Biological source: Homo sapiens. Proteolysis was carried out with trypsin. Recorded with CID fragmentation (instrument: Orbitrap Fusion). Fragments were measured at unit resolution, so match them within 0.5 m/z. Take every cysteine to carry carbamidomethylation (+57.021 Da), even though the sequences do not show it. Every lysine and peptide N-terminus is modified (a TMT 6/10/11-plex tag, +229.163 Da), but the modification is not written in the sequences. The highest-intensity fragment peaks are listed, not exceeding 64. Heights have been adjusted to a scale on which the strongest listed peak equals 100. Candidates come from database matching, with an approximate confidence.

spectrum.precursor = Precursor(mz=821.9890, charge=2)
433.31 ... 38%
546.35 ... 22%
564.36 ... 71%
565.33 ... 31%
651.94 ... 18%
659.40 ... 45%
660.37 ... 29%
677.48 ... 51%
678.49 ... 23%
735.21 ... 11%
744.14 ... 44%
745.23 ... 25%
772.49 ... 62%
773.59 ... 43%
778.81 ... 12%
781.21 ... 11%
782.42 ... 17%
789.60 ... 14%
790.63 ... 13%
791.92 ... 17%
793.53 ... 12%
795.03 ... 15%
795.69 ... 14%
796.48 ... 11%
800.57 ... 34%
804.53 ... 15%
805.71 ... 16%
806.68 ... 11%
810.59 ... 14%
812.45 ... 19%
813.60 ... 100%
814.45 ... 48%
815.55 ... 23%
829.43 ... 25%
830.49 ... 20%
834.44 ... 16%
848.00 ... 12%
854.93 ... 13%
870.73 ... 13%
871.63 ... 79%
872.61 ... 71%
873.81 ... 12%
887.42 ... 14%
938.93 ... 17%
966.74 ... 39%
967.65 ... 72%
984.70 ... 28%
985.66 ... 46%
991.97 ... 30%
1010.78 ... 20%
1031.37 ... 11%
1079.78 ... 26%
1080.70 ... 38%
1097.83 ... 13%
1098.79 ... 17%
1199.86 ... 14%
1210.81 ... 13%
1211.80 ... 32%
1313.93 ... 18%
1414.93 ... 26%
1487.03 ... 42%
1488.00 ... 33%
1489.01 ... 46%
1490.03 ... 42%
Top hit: TNTLLGHLMGK (near certain, 99%)
Calculated monoisotopic mass: 1641.9642 Da
Error: -0.5 ppm
Bond coverage: 7 of 10
Protein match: Laminin subunit alpha-5 (LAMA5, O15230)
Taxon: Homo sapiens
Measured neutral mass: 1641.963 Da
Residues the ladder does not order: T1-T3, G10-K11
Fragment matches:
- y_2, 433.31
- b_3, 546.35
- y_3, 564.36
- y_3 isotope, 565.33
- b_4, 659.40
- y_4, 677.48
- y_4 isotope, 678.49
- b_5, 772.49
- b_6-NH3, 812.45
- y_5, 814.45
- y_5 isotope, 815.55
- b_6, 829.43
- y_6, 871.63
- y_7, 984.70
- b_8, 1079.78
- y_8, 1097.83
- b_9, 1210.81